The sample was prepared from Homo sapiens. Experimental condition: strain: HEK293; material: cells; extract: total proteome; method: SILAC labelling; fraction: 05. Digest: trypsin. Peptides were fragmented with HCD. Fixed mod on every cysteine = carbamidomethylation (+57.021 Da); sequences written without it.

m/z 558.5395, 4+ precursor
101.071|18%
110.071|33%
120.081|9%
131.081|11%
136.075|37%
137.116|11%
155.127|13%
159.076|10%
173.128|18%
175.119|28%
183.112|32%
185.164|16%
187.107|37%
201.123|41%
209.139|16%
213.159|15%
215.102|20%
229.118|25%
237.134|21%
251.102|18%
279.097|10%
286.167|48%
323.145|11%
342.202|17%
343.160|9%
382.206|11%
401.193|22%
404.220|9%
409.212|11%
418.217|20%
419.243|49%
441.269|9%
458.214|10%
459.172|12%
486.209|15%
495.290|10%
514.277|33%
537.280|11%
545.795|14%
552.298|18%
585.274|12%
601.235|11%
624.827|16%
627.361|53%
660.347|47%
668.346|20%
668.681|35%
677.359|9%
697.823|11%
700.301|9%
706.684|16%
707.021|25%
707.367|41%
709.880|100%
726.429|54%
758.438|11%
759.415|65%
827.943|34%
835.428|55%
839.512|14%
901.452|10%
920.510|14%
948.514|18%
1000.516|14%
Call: LDYGQHVVAGTPGRVFDMIR
Confidence: very strong, 99%
Could also be: none in contention
Modifications: none
Cleavages seen: 10 of 19
Taxon: Homo sapiens
Neutral mass: 2230.129 Da
What each peak is:
175.119 y(1) +R
419.243 y(3) +MI
545.795 y(9) 2+
624.827 y(11) 2+ +GT
660.347 y(12) 2+ +A
709.880 y(13) 2+ +V
759.415 y(14) 2+ +V
827.943 y(15) 2+ +H
552.298 y(15) 3+
668.346 y(18) 3+ +YGQ
706.684 y(19) 3+ +D
229.118 b(2) +LD
537.280 y(9)-NH3 2+
201.123 a(2)
323.145 int. GQH
486.209 int. YGQH
101.071 Q immonium
110.071 H immonium
120.081 F immonium
136.075 Y immonium
668.681 y(18) 3+ M+1
707.021 y(19) 3+ M+1